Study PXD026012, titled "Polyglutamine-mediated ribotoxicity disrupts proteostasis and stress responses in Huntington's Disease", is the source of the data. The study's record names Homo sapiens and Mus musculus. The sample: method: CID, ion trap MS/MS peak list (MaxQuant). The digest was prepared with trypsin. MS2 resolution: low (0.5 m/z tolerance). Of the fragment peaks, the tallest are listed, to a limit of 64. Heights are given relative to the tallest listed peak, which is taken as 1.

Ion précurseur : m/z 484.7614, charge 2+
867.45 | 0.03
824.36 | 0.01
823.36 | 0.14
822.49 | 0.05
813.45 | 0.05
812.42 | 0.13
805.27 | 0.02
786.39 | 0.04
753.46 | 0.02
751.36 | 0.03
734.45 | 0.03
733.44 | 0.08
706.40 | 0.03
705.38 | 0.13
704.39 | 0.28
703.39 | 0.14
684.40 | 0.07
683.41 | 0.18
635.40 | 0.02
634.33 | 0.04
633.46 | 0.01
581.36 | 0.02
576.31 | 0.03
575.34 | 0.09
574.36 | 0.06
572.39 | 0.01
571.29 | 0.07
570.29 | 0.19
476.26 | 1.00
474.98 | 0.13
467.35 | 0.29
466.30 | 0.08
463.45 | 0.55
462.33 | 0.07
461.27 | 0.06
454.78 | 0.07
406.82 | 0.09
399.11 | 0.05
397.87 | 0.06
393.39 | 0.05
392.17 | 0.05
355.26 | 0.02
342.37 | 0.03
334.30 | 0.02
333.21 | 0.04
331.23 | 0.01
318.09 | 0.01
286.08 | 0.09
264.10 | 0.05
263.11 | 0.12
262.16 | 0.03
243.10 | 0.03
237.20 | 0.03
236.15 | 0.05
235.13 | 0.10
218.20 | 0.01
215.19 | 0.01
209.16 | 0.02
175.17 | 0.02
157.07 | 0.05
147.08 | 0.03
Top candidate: (carb)-IEISQHAK (90%)
Mods: carbamylation on the N-terminus
Molecular formula: C41H69N13O14
Calculated monoisotopic mass: 967.5087 Da
Precursor mass error: -0.5 ppm
Cleavages seen: 6 of 7
Ion assignments:
147.08,y1 +K
218.20,y2 +A
355.26,y3 +H
570.29,y5 +SQ
683.41,y6 +I
342.37,y6(2+)
812.42,y7 +E
406.82,y7(2+)
157.07,b1 +(carb)-I
286.08,b2 +E
751.36,b6
822.49,b7 +A
466.30,y4-17
733.44,b6-18
571.29,y5 M+1
684.40,y6 M+1
813.45,y7 M+1